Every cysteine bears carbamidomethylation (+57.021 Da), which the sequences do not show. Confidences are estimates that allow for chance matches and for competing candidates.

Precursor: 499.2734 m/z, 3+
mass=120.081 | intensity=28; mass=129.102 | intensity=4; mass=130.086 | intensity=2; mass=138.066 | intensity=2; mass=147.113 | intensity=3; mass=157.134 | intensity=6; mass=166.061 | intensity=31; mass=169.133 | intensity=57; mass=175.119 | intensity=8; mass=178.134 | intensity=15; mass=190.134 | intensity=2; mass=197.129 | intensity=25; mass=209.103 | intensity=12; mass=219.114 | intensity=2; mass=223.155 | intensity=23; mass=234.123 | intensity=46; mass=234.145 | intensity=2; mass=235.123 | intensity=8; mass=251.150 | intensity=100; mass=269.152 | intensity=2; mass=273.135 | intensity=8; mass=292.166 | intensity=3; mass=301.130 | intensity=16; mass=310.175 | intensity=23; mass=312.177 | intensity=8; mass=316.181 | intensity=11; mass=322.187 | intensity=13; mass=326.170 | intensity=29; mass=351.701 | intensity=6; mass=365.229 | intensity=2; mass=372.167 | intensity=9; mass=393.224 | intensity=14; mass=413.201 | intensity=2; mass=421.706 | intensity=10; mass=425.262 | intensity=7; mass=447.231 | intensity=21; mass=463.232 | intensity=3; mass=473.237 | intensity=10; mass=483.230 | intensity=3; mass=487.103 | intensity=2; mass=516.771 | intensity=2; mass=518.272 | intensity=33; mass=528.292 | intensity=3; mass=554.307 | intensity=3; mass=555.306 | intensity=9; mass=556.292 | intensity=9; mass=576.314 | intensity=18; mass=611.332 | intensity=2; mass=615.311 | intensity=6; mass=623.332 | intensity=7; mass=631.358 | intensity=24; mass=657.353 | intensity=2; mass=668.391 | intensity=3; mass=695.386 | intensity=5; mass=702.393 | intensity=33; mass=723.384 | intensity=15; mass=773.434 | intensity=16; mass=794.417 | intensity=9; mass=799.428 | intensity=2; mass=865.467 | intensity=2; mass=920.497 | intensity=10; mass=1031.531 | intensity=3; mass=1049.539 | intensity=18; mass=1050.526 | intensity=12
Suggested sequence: LHPVEFAALAHYK (near certain, 99%)
Formula: C72H106N18O17
Calculated monoisotopic mass: 1494.7983 Da
Precursor error: +0.0 ppm
Share of listed intensity explained: 75%
Bond coverage: 10 of 12
Protein match: Protein adenylyltransferase FICD (FICD, Q9BVA6)
Organism: Homo sapiens
Observed mass: 1494.798 Da
Annotation: 120.081 is F immonium, 129.102 is y_1-H2O, 130.086 is y_1-NH3, 147.113 is y_1, 169.133 is int PV-CO, 197.129 is int PV, 209.103 is int AH, 219.114 is int FA, 223.155 is a_2, 251.150 is b_2, 273.135 is int HY-CO, 292.166 is y_2-H2O, 301.130 is int HY, 310.175 is y_2, 316.181 is y_5++, 322.187 is int LAH, 326.170 is int PVE, 351.701 is y_6++, 372.167 is int AHY, 393.224 is int ALAH, 447.231 is y_3, 463.232 is int HPVE, 473.237 is int PVEF, 518.272 is y_4, 576.314 is b_5, 615.311 is int PVEFAA, 623.332 is y_11++, 631.358 is y_5, 695.386 is a_6, 702.393 is y_6, 723.384 is b_6, 773.434 is y_7, 794.417 is b_7, 865.467 is b_8, 920.497 is y_8, 1031.531 is y_9-H2O, 1049.539 is y_9

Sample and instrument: Sample from Homo sapiens. The study profiles proteins AMPylated by the human Fic enzyme HYPE in mammalian cell lysate using chemoproteomic ATP analogue probes and quantitative mass spectrometry. Runs compare lysates treated with different enzyme forms, probe against natural ATP, and titration series of ATP competitor and dilution. Sample conditions: method: LC-MS/MS Q Exactive. The method of fragmentation was HCD.